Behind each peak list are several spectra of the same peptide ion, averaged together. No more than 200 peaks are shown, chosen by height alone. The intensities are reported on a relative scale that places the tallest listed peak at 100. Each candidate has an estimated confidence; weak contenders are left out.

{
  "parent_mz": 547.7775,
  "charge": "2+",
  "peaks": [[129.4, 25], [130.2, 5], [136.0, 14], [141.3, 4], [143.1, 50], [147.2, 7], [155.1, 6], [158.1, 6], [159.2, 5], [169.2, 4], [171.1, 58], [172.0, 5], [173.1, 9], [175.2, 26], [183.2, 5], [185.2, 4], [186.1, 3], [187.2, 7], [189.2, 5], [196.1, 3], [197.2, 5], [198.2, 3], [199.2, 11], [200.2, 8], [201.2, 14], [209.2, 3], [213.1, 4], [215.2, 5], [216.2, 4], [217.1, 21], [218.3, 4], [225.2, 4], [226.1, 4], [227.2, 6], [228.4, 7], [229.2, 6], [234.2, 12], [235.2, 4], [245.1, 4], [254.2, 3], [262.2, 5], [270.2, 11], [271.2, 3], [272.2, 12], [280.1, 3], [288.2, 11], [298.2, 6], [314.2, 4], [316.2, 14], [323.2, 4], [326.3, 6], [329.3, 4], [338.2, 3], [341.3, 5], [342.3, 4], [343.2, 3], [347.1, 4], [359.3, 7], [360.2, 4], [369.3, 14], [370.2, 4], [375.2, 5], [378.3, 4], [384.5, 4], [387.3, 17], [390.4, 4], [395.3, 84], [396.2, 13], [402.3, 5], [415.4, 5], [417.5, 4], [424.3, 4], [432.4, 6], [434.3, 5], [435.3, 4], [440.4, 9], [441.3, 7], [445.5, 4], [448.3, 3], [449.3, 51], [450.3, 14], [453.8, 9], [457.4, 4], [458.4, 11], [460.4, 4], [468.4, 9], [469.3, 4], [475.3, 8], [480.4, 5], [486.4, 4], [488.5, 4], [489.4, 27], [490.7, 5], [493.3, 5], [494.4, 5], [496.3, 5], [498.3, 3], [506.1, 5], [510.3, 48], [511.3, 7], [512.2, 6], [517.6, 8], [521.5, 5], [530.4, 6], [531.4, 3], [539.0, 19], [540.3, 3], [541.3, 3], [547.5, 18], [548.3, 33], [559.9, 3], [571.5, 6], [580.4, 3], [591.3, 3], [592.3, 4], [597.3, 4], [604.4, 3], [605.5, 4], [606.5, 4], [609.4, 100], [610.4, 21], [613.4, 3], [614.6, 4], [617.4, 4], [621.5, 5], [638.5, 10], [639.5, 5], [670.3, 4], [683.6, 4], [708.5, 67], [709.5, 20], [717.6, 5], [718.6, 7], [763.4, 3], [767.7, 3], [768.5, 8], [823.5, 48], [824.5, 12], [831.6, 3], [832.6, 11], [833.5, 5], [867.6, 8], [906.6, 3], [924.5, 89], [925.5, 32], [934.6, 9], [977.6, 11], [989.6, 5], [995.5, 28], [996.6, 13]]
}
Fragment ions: y1 +R = 175.2, y2 +Y = 338.2, y3 +G = 395.3, y4 +D = 510.3, y5 +V = 609.4, y6 +V = 708.5, y7 +D = 823.5, y8 +T = 924.5, y9 +A = 995.5, b2 +VA = 171.1, b3 +T = 272.2, b4 +D = 387.3, y1-NH3 = 158.1, y3-NH3 = 378.3, y4-NH3 = 493.3, y5-H2O = 591.3, y9-H2O = 977.6, b3-H2O = 254.2, b4-H2O = 369.3, b5-H2O = 468.4, a2 = 143.1, a4 = 359.3, a5 = 458.4, precursor-H2O^2+ = 539.0, imm Y = 136.0, b4-H2O iso1 = 370.2, y3 iso1 = 396.2, b5-H2O iso1 = 469.3, y4 iso1 = 511.3, y5 iso1 = 610.4, y6 iso1 = 709.5, y7 iso1 = 824.5, y8 iso1 = 925.5, y9 iso1 = 996.6
Putative peptide: VATDVVDGYR (high, 99%)
Mods: none; Molecular formula: C47H75N13O17; Theoretical neutral mass: 1093.5404 Da; Bonds covered: 9 of 9; Stretches of unproven order: none

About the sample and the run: In terms of species, the sample is from Zea mays. The experiment used HCD for fragmentation. Fragment tolerance: 0.5 m/z.